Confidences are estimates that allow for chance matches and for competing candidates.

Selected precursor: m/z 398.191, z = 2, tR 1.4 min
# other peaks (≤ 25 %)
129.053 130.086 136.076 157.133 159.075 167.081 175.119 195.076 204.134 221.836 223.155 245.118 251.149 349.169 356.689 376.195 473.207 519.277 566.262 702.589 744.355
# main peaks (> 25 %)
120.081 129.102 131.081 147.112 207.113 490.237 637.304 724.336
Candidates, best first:
1) ASFNNSR 0.99
Mods: none | Matched intensity: 56% | Bonds covered: 5 of 6 | Taxon: Arabidopsis thaliana | Precursor neutral mass: 794.367 Da
Fragment assignments: 120.08 [imm(F)] | 131.08 [a2] | 159.08 [b2] | 175.12 [y1] | 376.20 [y3] | 473.21 [y4-NH3] | 490.24 [y4] | 637.30 [y5] | 724.34 [y6]

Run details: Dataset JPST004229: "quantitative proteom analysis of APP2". The sample was taken from Arabidopsis thaliana. Proteins were digested with trypsin. Recorded with HCD fragmentation (instrument: Orbitrap Exploris 480).